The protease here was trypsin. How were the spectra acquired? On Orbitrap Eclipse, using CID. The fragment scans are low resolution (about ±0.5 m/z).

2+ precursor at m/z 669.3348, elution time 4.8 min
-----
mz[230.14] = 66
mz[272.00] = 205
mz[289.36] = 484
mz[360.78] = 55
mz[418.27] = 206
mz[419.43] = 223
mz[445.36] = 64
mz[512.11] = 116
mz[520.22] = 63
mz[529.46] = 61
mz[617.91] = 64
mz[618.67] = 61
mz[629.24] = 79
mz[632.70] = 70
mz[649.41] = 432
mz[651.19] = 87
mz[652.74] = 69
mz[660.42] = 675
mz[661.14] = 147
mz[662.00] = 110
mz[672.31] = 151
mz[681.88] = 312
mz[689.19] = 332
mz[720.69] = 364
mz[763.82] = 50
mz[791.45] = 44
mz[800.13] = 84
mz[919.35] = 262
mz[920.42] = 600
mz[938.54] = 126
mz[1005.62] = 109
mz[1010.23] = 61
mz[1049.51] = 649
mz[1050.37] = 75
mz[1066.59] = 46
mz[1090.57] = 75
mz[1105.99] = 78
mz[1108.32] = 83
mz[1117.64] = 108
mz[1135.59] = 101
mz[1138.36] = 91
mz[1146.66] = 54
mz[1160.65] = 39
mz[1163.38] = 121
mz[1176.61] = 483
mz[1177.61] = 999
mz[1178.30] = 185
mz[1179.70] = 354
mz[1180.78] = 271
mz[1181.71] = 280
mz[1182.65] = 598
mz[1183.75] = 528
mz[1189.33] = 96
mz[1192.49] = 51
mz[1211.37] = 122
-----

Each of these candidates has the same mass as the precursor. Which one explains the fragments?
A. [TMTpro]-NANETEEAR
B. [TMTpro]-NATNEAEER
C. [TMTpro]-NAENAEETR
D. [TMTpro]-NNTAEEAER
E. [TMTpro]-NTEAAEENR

The answer is E. b and y ions matched to peaks: 3 for A, 3 for B, 3 for C, 3 for D and 13 for E.

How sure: very high
What each peak is:
289.36  y2
418.27  y3
419.43  b1
520.22  b2
529.46  y4-H2O
649.41  b3
660.42  precursor-H2O(2+)
672.31  y6-NH3
689.19  y6
791.45  b5
919.35  y8
920.42  b6
1049.51  b7
1050.37  b7+i
1135.59  a8
1146.66  b8-NH3
1163.38  b8